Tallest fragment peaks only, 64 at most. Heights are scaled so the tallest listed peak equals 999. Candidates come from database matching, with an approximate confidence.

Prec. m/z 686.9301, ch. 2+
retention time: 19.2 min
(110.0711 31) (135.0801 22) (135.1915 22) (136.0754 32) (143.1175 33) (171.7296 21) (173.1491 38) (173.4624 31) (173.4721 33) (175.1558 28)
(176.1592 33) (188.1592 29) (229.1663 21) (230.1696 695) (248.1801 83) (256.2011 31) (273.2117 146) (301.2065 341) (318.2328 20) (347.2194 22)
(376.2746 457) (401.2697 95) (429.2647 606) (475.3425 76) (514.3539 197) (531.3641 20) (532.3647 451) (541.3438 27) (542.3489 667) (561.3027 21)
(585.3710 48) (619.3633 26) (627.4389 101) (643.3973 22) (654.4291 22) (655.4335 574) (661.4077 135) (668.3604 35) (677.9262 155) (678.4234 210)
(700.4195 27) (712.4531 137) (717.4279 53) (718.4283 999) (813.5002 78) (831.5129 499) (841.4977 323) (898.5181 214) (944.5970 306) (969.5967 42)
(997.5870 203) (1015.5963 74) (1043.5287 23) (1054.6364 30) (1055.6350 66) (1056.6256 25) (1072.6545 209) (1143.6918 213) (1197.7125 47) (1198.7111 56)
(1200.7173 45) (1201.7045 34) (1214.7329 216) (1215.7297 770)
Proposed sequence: [TMT6plex]-AQLIGEGVK[TMT6plex], probability 99%
Modified residues: a TMT 6/10/11-plex tag on the N-terminus and a TMT 6/10/11-plex tag on K9
Calculated monoisotopic mass: 1371.8491 Da
Mass error: -2.5 ppm
Protein: Altered inheritance of mitochondria protein 41 (AIM41, G0S860)
Location: 157-165
Protein's organism: Chaetomium thermophilum
Neutral mass: 1371.846 Da
Order not shown by the fragments: none
Marked peaks:
(110.0711 31)(n/a) (135.0801 22)(n/a) (135.1915 22)(n/a) (136.0754 32)(n/a) (143.1175 33)(n/a) (171.7296 21)(n/a) (173.1491 38)(n/a) (173.4624 31)(n/a) (173.4721 33)(n/a) (175.1558 28)(n/a)
(176.1592 33)(n/a) (188.1592 29)(n/a) (229.1663 21)(n/a) (230.1696 695)(intact tag) (248.1801 83)(n/a) (256.2011 31)(n/a) (273.2117 146)(a(1)) (301.2065 341)(b(1)) (318.2328 20)(n/a) (347.2194 22)(n/a)
(376.2746 457)(y(1)) (401.2697 95)(a(2)) (429.2647 606)(b(2)) (475.3425 76)(y(2)) (514.3539 197)(a(3)) (531.3641 20)(n/a) (532.3647 451)(y(3)) (541.3438 27)(n/a) (542.3489 667)(b(3)) (561.3027 21)(n/a)
(585.3710 48)(n/a) (619.3633 26)(n/a) (627.4389 101)(a(4)) (643.3973 22)(y(4)-H2O) (654.4291 22)(n/a) (655.4335 574)(b(4)) (661.4077 135)(y(4)) (668.3604 35)(n/a) (677.9262 155)(p-H2O^2) (678.4234 210)(p-NH3^2)
(700.4195 27)(y(5)-H2O) (712.4531 137)(b(5)) (717.4279 53)(n/a) (718.4283 999)(y(5)) (813.5002 78)(y(6)-H2O) (831.5129 499)(y(6)) (841.4977 323)(b(6)) (898.5181 214)(b(7)) (944.5970 306)(y(7)) (969.5967 42)(a(8))
(997.5870 203)(b(8)) (1015.5963 74)(n/a) (1043.5287 23)(n/a) (1054.6364 30)(y(8)-H2O) (1055.6350 66)(y(8)-NH3) (1056.6256 25)(n/a) (1072.6545 209)(y(8)) (1143.6918 213)(n/a) (1197.7125 47)(n/a) (1198.7111 56)(n/a)
(1200.7173 45)(n/a) (1201.7045 34)(n/a) (1214.7329 216)(n/a) (1215.7297 770)(n/a)

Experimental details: The sample was sourced from Thermochaetoides thermophila. Conditions of this sample: strain: CGMCC 3.17990; material: mycelium; medium: CCM medium; time: 3 days growth; temperature: 30, 50 and 55 °C mixed in one TMT set; fraction: 9. Enzymatic digestion was performed using trypsin. Instrument used: Q Exactive Plus. Fragmentation used: HCD.